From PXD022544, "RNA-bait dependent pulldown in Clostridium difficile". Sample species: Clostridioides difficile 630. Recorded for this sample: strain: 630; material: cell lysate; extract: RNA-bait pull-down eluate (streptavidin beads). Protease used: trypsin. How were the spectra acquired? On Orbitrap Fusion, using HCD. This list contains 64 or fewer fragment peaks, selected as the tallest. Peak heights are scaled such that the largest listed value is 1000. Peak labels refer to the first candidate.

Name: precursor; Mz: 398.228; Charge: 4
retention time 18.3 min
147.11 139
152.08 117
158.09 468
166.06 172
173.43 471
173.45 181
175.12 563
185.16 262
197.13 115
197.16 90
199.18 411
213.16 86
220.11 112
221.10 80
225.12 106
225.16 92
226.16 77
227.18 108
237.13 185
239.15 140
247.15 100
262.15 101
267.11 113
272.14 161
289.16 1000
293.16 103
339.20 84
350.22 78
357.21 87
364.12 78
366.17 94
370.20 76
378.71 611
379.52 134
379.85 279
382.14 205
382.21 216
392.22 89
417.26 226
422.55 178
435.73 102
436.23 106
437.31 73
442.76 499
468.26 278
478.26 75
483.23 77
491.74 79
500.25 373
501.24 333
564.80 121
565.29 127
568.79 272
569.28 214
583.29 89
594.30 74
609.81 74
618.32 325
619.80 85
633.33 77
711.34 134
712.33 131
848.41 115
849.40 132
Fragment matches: y1-NH3 158.09; y1 175.12; int. IV-CO 185.16; int. LI-CO 199.18; int. IV 213.16; b2-NH3 225.16; int. LI 227.18; int. VH 237.13; int. HE 267.11; y2-NH3 272.14; y2 289.16; int. IVH 350.22; int. VHE 366.17; y6-NH3²⁺ 370.20; y6²⁺ 378.71; y9³⁺ 379.52; y7²⁺ 435.73; b4-NH3 437.31; int. VRPD 468.26; y4-H2O 483.23; y8-NH3²⁺ 491.74; y8²⁺ 500.25; y4 501.24; y9²⁺ 568.79; y10-NH3²⁺ 609.81; y10²⁺ 618.32
Proposed peptides: {"KLIVHENVRPDNR": 0.99}
Chemical formula: C68H116N24O20 | Share of listed intensity explained: 54% | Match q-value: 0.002 | Protein: Polyribonucleotide nucleotidyltransferase (pnp, Q18BI4) | Taxon: Clostridioides difficile | Stretches of unproven order: K1-I3, V8-R9, P10-D11